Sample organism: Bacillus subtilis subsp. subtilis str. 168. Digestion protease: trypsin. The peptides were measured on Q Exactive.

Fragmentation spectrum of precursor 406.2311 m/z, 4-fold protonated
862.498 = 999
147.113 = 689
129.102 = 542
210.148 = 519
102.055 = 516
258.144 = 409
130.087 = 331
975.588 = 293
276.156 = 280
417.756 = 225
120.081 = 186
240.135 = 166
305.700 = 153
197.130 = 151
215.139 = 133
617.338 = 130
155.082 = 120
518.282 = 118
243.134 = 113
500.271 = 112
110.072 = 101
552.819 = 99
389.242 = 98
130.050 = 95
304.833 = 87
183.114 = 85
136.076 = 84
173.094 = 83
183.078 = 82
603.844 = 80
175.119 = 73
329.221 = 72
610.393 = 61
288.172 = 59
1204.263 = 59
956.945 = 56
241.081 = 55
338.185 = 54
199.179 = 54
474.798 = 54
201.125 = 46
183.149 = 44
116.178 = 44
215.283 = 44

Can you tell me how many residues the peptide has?
Length: 13 residues.

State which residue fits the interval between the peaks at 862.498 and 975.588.
The gap comes to 113.090. The residue that fits is leucine or isoleucine (L/I), residue mass 113.084.

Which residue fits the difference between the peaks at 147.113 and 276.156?
Peak-to-peak difference 129.043; matches glutamate (E), residue mass 129.043.

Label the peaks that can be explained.
102.055 [Imm-E], 110.072 [Imm-H], 129.102 [y1-18], 130.087 [y1-17], 147.113 [y1], 215.139 [int(IE-28)], 243.134 [int(IE)], 258.144 [y2-18], 276.156 [y2], 288.172 [b7^3], 389.242 [y3], 500.271 [y4-18], 518.282 [y4], 552.819 [b9^2], 617.338 [b10^2], 862.498 [b7], 975.588 [b8]

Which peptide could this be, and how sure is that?
IRGHRIELEEIEK [0.99]

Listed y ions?
y1, y2, y3 and y4.